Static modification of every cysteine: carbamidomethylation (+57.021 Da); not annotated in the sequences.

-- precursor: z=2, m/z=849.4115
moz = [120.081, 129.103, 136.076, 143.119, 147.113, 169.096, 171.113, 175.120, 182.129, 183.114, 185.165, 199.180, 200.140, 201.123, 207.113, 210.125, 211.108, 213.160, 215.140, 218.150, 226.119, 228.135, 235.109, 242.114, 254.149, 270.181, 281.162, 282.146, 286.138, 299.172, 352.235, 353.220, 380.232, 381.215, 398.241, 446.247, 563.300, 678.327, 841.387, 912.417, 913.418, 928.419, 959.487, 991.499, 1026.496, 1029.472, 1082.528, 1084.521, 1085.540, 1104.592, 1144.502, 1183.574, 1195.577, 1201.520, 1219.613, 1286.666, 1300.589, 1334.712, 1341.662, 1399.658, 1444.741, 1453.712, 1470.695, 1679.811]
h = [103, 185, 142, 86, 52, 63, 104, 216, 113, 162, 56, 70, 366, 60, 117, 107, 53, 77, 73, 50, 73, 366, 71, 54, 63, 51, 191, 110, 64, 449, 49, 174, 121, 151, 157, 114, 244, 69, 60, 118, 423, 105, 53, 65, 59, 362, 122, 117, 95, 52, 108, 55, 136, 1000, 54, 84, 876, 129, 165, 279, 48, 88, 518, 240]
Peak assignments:
* 1201.520 = y11
* 1300.589 = y12
* 1470.695 = y14
* 299.172 = b3
* 228.135 = b2
* 200.140 = a2
* 1029.472 = y9
* 1399.658 = y13
* 563.300 = y5
* 175.120 = y1
* 281.162 = b3-H2O
* 183.114 = internal LS-H2O
* 398.241 = b4
* 381.215 = b4-NH3
* 136.076 = imm(Y)
* 380.232 = b4-H2O
* 282.146 = b3-NH3
* 1144.502 = y10
* 210.125 = b2-H2O
* 928.419 = y8
* 171.113 = internal VA
* 143.119 = internal VA-CO
* 678.327 = y6
* 201.123 = internal LS
* 841.387 = y7
* 211.108 = b2-NH3
* 270.181 = internal VAV
Ranked matches:
#1 QVAVVGDTSYDMLSGR: 0.99
Mods: none | Elemental formula: C71H116N20O26S | Theoretical neutral mass: 1696.8090 Da | Error: -0.3 ppm | Bond coverage: 11 of 15 | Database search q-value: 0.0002 | Protein match: Phosphonoacetaldehyde hydrolase (phnX, A0ABY3Z6H1) | Location: 177-192 | Precursor neutral mass: 1696.808 Da

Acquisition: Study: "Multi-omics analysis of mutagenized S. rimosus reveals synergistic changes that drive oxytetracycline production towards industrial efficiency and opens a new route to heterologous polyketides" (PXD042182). Derived from Streptomyces rimosus subsp. rimosus. Recorded for this sample: material: cells. Cleaved with trypsin. Mass spectrometer used: Q Exactive HF. Peaks come from MaxQuant's processed lists, in which most multiply charged fragments are given as 1+.